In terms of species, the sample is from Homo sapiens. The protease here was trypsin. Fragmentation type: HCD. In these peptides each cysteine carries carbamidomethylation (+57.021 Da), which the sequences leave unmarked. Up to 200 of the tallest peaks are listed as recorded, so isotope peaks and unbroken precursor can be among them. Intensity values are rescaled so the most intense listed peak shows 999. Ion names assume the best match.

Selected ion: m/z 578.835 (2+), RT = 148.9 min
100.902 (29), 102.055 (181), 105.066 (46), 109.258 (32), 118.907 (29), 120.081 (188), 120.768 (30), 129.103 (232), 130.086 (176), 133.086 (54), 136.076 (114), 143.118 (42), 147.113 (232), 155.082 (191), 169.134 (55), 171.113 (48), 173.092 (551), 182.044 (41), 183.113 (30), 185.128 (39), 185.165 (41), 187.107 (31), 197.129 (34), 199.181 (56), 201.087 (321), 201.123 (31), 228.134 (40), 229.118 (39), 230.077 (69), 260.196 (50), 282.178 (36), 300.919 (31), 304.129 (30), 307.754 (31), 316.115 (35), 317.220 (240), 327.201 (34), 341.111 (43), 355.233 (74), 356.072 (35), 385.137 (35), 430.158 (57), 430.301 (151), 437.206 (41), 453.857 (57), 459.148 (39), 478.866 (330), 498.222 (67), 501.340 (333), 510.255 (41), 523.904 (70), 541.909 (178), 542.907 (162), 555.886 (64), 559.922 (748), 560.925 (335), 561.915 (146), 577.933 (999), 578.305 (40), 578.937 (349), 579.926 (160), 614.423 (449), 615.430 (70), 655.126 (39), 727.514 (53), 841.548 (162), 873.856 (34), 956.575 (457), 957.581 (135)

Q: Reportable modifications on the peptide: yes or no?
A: The answer is no.

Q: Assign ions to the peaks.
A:
102.055 immonium E
129.103 y1-H2O
130.086 y1-NH3
143.118 internal LG-CO
147.113 y1
171.113 internal LG
173.092 a2
185.128 internal LA
201.087 b2
228.134 internal NL
230.077 internal DN
260.196 y2
316.115 b3
317.220 y3
355.233 internal LALG
430.158 b4
430.301 y4
501.340 y5
614.423 y6
615.430 y6 iso1
727.514 y7
841.548 y8
956.575 y9
957.581 y9 iso1

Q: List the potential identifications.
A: AEDNLLALGLK
Conf.: 99%

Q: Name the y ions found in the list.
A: y1, y2, y3, y4, y5, y6, y7, y8 and y9.

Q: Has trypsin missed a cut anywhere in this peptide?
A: No missed sites.

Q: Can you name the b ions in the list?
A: b2, b3 and b4.

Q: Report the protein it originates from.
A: GON-4-like protein (GON4L, Q3T8J9), residues 829 to 839.